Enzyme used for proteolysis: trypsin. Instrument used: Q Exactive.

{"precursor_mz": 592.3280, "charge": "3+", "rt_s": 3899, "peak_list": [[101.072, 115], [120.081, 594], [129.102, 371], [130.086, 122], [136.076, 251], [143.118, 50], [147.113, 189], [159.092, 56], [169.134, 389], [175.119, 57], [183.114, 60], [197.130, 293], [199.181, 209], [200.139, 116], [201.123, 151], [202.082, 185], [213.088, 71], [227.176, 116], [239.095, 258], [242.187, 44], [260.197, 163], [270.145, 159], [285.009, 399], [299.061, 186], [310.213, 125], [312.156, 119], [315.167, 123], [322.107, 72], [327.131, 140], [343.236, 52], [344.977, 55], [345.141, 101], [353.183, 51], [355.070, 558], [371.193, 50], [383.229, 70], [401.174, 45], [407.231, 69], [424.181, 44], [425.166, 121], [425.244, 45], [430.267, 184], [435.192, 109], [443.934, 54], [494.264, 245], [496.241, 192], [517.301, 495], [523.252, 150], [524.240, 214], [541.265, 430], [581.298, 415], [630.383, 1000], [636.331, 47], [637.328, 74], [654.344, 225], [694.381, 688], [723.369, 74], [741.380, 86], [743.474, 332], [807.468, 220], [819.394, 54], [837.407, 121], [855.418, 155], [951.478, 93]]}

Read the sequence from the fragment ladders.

The neutral mass of the precursor (m/z 592.3280, 3+) is 1773.962 Da.

From a start of water plus a proton (19.018), the y ions read from the C-terminal end:
y1 147.113: +128.095 = K
y2 260.197: +113.084 = L/I
y3 407.231: +147.034 = M(+15.99)
y4 494.264: +87.033 = S
y5 581.298: +87.034 = S
y6 694.381: +113.083 = L/I
y7 807.468: +113.087 = L/I
MH+ - last y ion: 967.50 = an open gap

The b series goes from the N-terminus, and its starting value is a proton (1.007):
b ion 345.141: +344.134 = an open gap
b ion 541.265: +196.124 = a mass that would fit P + V
b ion 654.344: +113.079 = L/I
b ion 741.380: +87.036 = S
b ion 855.418: +114.038 = N

The complement of y 807.468 lies 113.09 from b 855.418: L/I

The steps fix (344.134 Da)(196.124 Da)LSNLLLSSM[Oxidation]LK, where a mass stands for residues that they leave open. L is written for L/I.

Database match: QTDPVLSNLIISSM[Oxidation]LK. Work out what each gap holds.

The gap of 344.134 is QTD, calculated 344.133.
The gap of 196.124 is PV, calculated 196.121.
Calculated mass 1773.955 Da; observed 1773.962 Da.

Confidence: 0.99
Matched peaks: 147.113 = y1; 260.197 = y2; 407.231 = y3; 494.264 = y4; 581.298 = y5; 694.381 = y6; 807.468 = y7; 345.141 = b3; 541.265 = b5; 654.344 = b6; 741.380 = b7; 855.418 = b8; 129.102 = y1-H2O; 130.086 = y1-NH3; 242.187 = y2-H2O; 343.236 = y3-CH4SO; 430.267 = y4-CH4SO; 517.301 = y5-CH4SO; 630.383 = y6-CH4SO; 213.088 = b2-NH3; 327.131 = b3-H2O; 424.181 = b4-H2O; 425.166 = b4-NH3; 523.252 = b5-H2O; 524.240 = b5-NH3; 636.331 = b6-H2O; 637.328 = b6-NH3; 723.369 = b7-H2O; 837.407 = b8-H2O; 951.478 = b9-NH3; 101.072 = a1; 310.213 = internal PVL; 312.156 = internal DPV; 315.167 = internal LSN; 322.107 = internal SSM[Oxidation]; 425.244 = internal DPVL; 435.192 = internal ISSM[Oxidation]